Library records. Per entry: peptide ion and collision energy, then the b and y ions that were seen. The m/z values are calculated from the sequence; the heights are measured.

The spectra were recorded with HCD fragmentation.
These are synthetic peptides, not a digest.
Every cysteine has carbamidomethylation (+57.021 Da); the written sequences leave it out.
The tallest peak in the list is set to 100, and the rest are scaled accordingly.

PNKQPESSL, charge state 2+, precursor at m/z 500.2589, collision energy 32
132.102 : 64 <y_1>
212.103 : 41 <b_2>
219.134 : 70 <y_2>
306.166 : 11 <y_3>
340.198 : 36 <b_3>
347.680 : 11 <b_6(2+)>
391.196 : 20 <b_7(2+)>
434.712 : 18 <b_8(2+)>
468.257 : 100 <b_4>
532.261 : 99 <y_5>
694.352 : 19 <b_6>
781.384 : 14 <b_7>
788.415 : 39 <y_7>
868.416 : 16 <b_8>
902.458 : 60 <y_8>

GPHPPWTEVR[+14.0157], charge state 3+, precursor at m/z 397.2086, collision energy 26
155.081 : 3 <b_2>
189.135 : 16 <y_1>
259.650 : 7 <y_4(2+)>
288.203 : 57 <y_2>
292.140 : 31 <b_3>
336.666 : 14 <b_6(2+)>
387.190 : 2 <b_7(2+)>
389.193 : 16 <b_4>
401.216 : 4 <y_6(2+)>
417.246 : 61 <y_3>
449.743 : 7 <y_7(2+)>
486.246 : 22 <b_5>
518.293 : 100 <y_4>
672.325 : 17 <b_6>
704.373 : 8 <y_5>
773.373 : 3 <b_7>

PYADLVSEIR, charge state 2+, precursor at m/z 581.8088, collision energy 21
175.119 : 6 <y_1>
261.123 : 62 <b_2>
288.203 : 23 <y_2>
332.160 : 26 <b_3>
417.246 : 6 <y_3>
447.187 : 27 <b_4>
504.278 : 44 <y_4>
533.282 : 6 <y_9(2+)>
560.271 : 27 <b_5>
603.346 : 44 <y_5>
659.340 : 25 <b_6>
716.430 : 23 <y_6>
746.372 : 3 <b_7>
831.457 : 32 <y_7>
875.415 : 8 <b_8>
902.494 : 100 <y_8>
988.499 : 3 <b_9>
1065.557 : 24 <y_9>

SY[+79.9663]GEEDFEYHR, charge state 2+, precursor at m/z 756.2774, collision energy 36
175.119 : 73 <y_1>
312.178 : 43 <y_2>
331.069 : 100 <b_2>
376.180 : 2 <y_5(2+)>
388.090 : 49 <b_3>
475.241 : 65 <y_3>
517.133 : 14 <b_4>
591.247 : 5 <y_9(2+)>
604.284 : 41 <y_4>
646.176 : 4 <b_5>
712.761 : 1 <y_10(2+)>
751.352 : 78 <y_5>
761.203 : 2 <b_6>
866.379 : 56 <y_6>
995.422 : 54 <y_7>
1124.464 : 14 <y_8>
1181.486 : 71 <y_9>
1424.516 : 1 <y_10>

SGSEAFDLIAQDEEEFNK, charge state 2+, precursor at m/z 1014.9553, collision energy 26
147.113 : 4 <y_1>
232.093 : 3 <b_3>
261.156 : 11 <y_2>
361.135 : 6 <b_4>
408.224 : 13 <y_3>
432.173 : 15 <b_5>
537.267 : 10 <y_4>
579.241 : 11 <b_6>
666.309 : 7 <y_5>
694.268 : 18 <b_7>
795.352 : 8 <y_6>
807.352 : 33 <b_8>
910.379 : 22 <y_7>
920.436 : 27 <b_9>
991.473 : 10 <b_10>
1038.438 : 25 <y_8>
1109.475 : 100 <y_9>
1119.532 : 4 <b_11>
1222.559 : 38 <y_10>
1234.559 : 1 <b_12>
1335.643 : 14 <y_11>
1450.670 : 20 <y_12>
1597.738 : 11 <y_13>
1621.686 : 1 <b_15>
1668.775 : 3 <y_14>

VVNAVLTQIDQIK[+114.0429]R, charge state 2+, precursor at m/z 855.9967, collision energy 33
175.119 : 12 <y_1>
199.144 : 11 <b_2>
313.187 : 34 <b_3>
384.224 : 60 <b_4>
417.257 : 6 <y_2>
483.293 : 15 <b_5>
530.341 : 4 <y_3>
596.377 : 3 <b_6>
658.399 : 21 <y_4>
773.426 : 27 <y_5>
886.510 : 28 <y_6>
1014.569 : 32 <y_7>
1115.617 : 82 <y_8>
1228.701 : 100 <y_9>
1327.769 : 28 <y_10>
1398.806 : 8 <y_11>
1512.849 : 9 <y_12>

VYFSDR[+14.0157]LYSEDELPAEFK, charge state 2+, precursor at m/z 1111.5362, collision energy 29
147.113 : 10 <y_1>
263.139 : 6 <b_2>
294.181 : 44 <y_2>
423.224 : 12 <y_3>
494.261 : 2 <y_4>
591.314 : 100 <y_5>
695.320 : 4 <b_11(2+)>
704.398 : 15 <y_6>
759.841 : 13 <b_12(2+)>
805.907 : 19 <y_13(2+)>
816.383 : 1 <b_13(2+)>
833.440 : 14 <y_7>
864.909 : 2 <b_14(2+)>
895.467 : 4 <b_7>
948.467 : 4 <y_8>
980.470 : 4 <y_16(2+)>
1058.531 : 7 <b_8>
1145.563 : 2 <b_9>
1164.542 : 4 <y_10>
1274.605 : 5 <b_10>
1327.605 : 2 <y_11>
1389.632 : 16 <b_11>
1440.689 : 1 <y_12>
1518.675 : 20 <b_12>
1631.759 : 47 <b_13>
1799.849 : 3 <b_15>
1928.891 : 5 <b_16>

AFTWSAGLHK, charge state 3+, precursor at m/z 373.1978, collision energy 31
147.113 : 23 <y_1>
219.113 : 16 <b_2>
227.642 : 4 <y_4(2+)>
263.161 : 2 <y_5(2+)>
284.172 : 51 <y_2>
306.677 : 2 <y_6(2+)>
320.160 : 2 <b_3>
397.256 : 4 <y_3>
399.716 : 5 <y_7(2+)>
450.240 : 5 <y_8(2+)>
454.277 : 30 <y_4>
525.314 : 28 <y_5>
612.346 : 100 <y_6>
798.426 : 25 <y_7>
899.473 : 3 <y_8>

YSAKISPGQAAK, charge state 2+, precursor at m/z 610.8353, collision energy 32
147.113 : 16 <y_1>
218.150 : 17 <y_2>
251.103 : 15 <b_2>
289.187 : 14 <y_3>
322.140 : 3 <b_3>
402.716 : 1 <b_8(2+)>
417.246 : 2 <y_4>
450.269 : 16 <y_9(2+)>
466.745 : 10 <b_9(2+)>
474.267 : 7 <y_5>
485.788 : 19 <y_10(2+)>
502.264 : 4 <b_10(2+)>
529.304 : 27 <y_11(2+)>
563.319 : 28 <b_5>
571.320 : 66 <y_6>
650.351 : 13 <b_6>
658.352 : 100 <y_7>
771.436 : 70 <y_8>
804.425 : 3 <b_8>
899.531 : 17 <y_9>
932.484 : 4 <b_9>
970.568 : 13 <y_10>
1003.521 : 4 <b_10>
1057.600 : 4 <y_11>
1074.558 : 4 <b_11>